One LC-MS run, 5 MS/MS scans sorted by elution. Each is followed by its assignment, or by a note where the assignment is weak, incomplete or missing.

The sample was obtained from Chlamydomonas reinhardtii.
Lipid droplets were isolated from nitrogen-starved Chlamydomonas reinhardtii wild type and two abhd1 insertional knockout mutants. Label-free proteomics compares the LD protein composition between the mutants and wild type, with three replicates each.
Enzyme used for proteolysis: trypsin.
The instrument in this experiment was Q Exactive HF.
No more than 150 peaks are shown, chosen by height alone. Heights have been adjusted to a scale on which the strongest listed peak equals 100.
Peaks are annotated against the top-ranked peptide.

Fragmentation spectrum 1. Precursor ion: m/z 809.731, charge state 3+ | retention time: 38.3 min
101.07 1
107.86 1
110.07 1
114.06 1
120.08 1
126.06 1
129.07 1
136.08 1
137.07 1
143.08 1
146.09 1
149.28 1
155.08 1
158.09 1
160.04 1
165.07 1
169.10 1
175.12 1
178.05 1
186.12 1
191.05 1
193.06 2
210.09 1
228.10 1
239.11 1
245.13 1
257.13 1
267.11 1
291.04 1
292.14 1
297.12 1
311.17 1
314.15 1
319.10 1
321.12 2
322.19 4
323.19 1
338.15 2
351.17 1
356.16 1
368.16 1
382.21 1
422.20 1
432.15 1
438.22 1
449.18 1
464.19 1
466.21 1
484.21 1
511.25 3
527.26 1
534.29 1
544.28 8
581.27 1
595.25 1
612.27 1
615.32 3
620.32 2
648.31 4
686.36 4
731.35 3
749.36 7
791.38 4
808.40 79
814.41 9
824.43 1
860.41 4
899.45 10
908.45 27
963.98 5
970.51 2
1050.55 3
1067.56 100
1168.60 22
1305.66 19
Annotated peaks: 101.07 imm(Q), 110.07 imm(H), 143.08 a1, 155.08 int PG, 158.09 y1-NH3, 169.10 int PA, 175.12 y1, 210.09 b2-H2O, 228.10 b2, 239.11 int HT, 257.13 int QQ, 267.11 int EH, 311.17 int PAAA, 314.15 int GQQ, 338.15 b3-H2O, 356.16 b3, 368.16 int EHT, 382.21 int PGVQ, 466.21 b4-H2O, 484.21 b4, 511.25 int PAAAAE, 527.26 y5-NH3, 534.29 y11 2+, 544.28 y5, 595.25 b5-NH3, 612.27 b5, 615.32 y6, 686.36 y7, 814.41 y8, 899.45 y19-H2O 2+, 908.45 y19 2+, 963.98 y20-NH3 2+, 970.51 y10, 1067.56 y11, 1168.60 y12, 1305.66 y13
Possible identities:
1) [Acetyl]-QGQQQPAAAAEHTPGVQAAPTGNR: outside chance

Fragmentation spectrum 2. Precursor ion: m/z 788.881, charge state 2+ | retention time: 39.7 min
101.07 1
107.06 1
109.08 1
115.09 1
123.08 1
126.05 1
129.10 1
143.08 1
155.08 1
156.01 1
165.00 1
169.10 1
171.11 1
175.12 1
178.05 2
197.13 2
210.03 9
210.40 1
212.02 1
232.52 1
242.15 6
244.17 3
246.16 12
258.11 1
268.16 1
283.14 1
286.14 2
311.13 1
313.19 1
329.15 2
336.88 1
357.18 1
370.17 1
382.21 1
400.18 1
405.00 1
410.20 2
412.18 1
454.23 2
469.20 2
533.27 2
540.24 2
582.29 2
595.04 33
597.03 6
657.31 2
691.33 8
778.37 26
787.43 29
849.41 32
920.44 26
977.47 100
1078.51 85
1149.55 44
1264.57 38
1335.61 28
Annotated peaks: 115.09 a2, 143.08 b2, 171.11 int AV, 175.12 y1, 242.15 b3, 246.16 y2, 258.11 int ADA, 286.14 int VAD, 313.19 b4, 357.18 int AVAD, 410.20 b5-H2O, 533.27 y5, 582.29 b7-H2O, 657.31 b8, 691.33 y7, 778.37 y8, 849.41 y9, 920.44 y10, 977.47 y11, 1078.51 y12, 1149.55 y13, 1264.57 y14, 1335.61 y15
Possible identities:
1) AAVADATGAASSAATDAR: probable

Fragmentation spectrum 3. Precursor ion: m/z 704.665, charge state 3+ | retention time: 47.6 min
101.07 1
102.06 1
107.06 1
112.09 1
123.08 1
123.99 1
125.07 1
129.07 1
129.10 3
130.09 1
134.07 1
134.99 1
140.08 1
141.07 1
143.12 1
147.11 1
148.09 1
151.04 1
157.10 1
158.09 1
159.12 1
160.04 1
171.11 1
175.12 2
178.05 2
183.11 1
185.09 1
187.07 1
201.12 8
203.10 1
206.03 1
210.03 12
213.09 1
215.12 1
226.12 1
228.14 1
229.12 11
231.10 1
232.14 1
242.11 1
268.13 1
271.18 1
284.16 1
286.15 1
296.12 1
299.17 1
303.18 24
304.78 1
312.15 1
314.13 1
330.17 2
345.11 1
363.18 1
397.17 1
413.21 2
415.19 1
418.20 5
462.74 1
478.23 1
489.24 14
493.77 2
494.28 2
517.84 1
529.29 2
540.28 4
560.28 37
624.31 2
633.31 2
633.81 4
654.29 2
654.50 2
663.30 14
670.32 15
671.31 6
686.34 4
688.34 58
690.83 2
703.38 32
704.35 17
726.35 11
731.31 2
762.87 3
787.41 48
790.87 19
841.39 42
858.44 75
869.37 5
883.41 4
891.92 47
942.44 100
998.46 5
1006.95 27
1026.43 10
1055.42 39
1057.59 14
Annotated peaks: 101.07 imm(Q), 102.06 imm(E), 112.09 imm(R-NH3), 129.07 int AG, 143.12 int AV-CO, 158.09 y1-NH3, 171.11 int AV, 175.12 y1, 185.09 int TT-H2O, 187.07 int AD, 201.12 a2, 203.10 int TT, 213.09 int ET-H2O, 215.12 y2-NH3, 228.14 int VQ, 229.12 b2, 231.10 int ET, 232.14 y2, 271.18 int AKA, 286.15 y3-NH3, 299.17 int AVQ, 303.18 y3, 312.15 b3-H2O, 330.17 b3, 413.21 b4-H2O, 418.20 y4, 489.24 y5, 493.77 y10 2+, 529.29 y11 2+, 560.28 y6, 624.31 y13-H2O 2+, 633.31 y13 2+, 654.29 b13-H2O 2+, 663.30 b13 2+, 670.32 y7-H2O, 671.31 y7-NH3, 688.34 y7, 690.83 y14 2+, 726.35 y15 2+, 787.41 y8, 790.87 y16 2+, 841.39 y17 2+, 858.44 y9, 891.92 y18 2+, 942.44 y19 2+, 1006.95 y20 2+, 1055.42 b10
Possible identities:
1) VETTTEADADAKAVQAADAGR with a sodium ion in place of a proton (+21.982 Da) (unlocalised): probable

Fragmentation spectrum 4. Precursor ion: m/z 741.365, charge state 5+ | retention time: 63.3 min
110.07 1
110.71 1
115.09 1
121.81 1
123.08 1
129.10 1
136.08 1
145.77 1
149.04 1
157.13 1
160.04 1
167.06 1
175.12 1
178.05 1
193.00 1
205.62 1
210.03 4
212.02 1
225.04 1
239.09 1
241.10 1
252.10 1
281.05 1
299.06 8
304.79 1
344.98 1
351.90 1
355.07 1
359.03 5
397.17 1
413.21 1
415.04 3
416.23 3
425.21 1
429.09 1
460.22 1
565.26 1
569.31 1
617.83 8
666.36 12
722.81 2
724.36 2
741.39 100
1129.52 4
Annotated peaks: 110.07 imm(H), 175.12 y1, 565.26 b10 2+, 569.31 y10 2+, 617.83 y11 2+, 666.36 y12 2+, 1129.52 b10
Possible identities:
1) IHSEHPNEGQPQM[Oxidation]TPTESVAAIPPPEHSQLATVR picked at isotope +1: uncertain

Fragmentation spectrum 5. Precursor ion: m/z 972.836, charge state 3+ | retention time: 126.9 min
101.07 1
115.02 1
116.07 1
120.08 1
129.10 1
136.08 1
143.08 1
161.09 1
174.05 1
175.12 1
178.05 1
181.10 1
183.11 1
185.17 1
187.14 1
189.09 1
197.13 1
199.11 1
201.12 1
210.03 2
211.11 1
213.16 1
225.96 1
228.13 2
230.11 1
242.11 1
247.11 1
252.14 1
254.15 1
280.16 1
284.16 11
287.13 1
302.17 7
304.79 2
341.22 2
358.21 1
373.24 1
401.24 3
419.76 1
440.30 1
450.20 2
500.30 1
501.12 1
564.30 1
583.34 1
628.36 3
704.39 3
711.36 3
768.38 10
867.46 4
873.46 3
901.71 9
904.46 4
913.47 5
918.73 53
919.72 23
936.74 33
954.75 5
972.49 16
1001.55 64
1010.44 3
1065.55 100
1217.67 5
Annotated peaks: 101.07 imm(Q), 120.08 imm(F), 129.10 y1-H2O, 136.08 imm(Y), 161.09 a2, 181.10 int PT-H2O, 183.11 int TV-H2O, 185.17 int LV-CO, 189.09 b2, 199.11 int PT, 201.12 int TV, 213.16 int LV, 228.13 int VQ, 284.16 b3-H2O, 287.13 int TGQ, 302.17 b3, 341.22 int LVQ, 373.24 a4, 401.24 b4, 450.20 int TGQY, 500.30 y4-CH4SO, 564.30 y4, 628.36 b6, 704.39 y6-CH4SO, 711.36 y5, 768.38 y6, 867.46 y7, 1001.55 y9-CH4SO, 1065.55 y9
Possible identities:
1) STLVQVLTTGQYTEDTIPTVGFNM[Oxidation]RK picked at isotope +1: probable